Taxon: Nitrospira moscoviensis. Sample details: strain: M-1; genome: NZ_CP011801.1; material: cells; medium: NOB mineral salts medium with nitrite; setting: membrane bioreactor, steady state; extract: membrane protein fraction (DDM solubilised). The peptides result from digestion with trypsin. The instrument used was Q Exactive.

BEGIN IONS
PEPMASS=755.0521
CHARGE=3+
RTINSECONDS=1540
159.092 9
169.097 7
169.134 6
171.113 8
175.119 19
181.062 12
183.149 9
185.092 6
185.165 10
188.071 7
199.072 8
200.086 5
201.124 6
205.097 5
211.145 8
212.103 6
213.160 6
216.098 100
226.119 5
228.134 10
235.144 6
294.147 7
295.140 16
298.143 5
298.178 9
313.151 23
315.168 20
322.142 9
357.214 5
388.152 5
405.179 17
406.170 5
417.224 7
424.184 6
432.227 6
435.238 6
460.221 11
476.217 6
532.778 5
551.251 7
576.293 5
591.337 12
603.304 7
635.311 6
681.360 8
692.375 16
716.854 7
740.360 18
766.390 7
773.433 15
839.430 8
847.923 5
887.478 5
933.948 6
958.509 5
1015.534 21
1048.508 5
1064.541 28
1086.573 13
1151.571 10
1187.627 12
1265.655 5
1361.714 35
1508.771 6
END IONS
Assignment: SQVQPSQFPLSPQVHWQNR
Assignment confidence: 99%
Modified residues: none
Monoisotopic mass: 2262.1294 Da
Error: +2.2 ppm
Intensity explained: 60%
Bond coverage: 11 of 18
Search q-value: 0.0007
Source protein: Putative nitrite oxidoreductase, membrane subunit (NITMOv2_0740, A0A0K2G877)
Protein positions: 60-78
Measured neutral mass: 2262.134 Da
Cleavage: one end was not made by the enzyme
Fragment assignments:
  175.119 y1
  417.224 y3
  603.304 y4
  740.360 y5
  839.430 y6
  1064.541 y8
  532.778 y8++
  1151.571 y9
  576.293 y9++
  1361.714 y11
  681.360 y11++
  1508.771 y12
  216.098 b2
  315.168 b3
  1015.534 y17-H2O++
  199.072 b2-NH3
  298.143 b3-NH3
  183.149 int(PL-CO)
  185.092 int(PS)
  201.124 int(LS)
  211.145 int(PL)
  226.119 int(QP)
  228.134 int(QV)
  295.140 int(QPS-H2O)
  298.178 int(PLS)
  313.151 int(QPS)
  460.221 int(PSQF)
  159.092 immonium W